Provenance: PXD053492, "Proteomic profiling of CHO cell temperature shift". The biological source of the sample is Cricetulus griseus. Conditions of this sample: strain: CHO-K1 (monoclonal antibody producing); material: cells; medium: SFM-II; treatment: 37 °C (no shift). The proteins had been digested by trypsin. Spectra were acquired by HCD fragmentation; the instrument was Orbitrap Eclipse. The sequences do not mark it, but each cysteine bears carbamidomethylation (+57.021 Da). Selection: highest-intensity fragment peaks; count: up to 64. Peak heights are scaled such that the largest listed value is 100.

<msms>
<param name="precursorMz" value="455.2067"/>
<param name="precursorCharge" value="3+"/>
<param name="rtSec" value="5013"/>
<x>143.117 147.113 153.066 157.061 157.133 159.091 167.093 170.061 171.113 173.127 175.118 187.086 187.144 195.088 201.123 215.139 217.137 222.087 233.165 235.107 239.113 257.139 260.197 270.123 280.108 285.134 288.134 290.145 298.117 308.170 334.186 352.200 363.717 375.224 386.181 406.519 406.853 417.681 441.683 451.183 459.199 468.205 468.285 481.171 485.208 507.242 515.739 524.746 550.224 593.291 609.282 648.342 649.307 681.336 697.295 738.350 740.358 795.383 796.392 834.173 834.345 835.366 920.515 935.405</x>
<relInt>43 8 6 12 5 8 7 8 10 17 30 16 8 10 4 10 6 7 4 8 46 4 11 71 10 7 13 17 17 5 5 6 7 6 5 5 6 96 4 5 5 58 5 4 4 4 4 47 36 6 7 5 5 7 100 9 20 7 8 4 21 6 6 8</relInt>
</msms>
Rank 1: EWLTHFMEDR (prob. 99%)
Mods: none
Theoretical neutral mass: 1362.6027 Da
Precursor mass error: -3.2 ppm
Intensity explained: 56%
From protein: DNA topoisomerase 2-alpha (TOP2A, P41515)
Precursor neutral mass: 1362.598 Da
Order not shown by the fragments: E1-W2, M7-E8
What each peak is: Imm-W at 159.091; y(1)+ at 175.118; LT-CO internal at 187.144; LT internal at 215.139; TH internal at 239.113; HF-CO internal at 257.139; HF internal at 285.134; a(2)+ at 288.134; y(2)+ at 290.145; b(2)-H2O+ at 298.117; LTH-H2O internal at 334.186; LTH internal at 352.200; THF internal at 386.181; y(6)++ at 417.681; y(7)-H2O++ at 459.199; y(7)++ at 468.205; y(8)-H2O++ at 515.739; y(8)++ at 524.746; y(4)+ at 550.224; b(5)-H2O+ at 649.307; y(5)+ at 697.295; y(7)+ at 935.405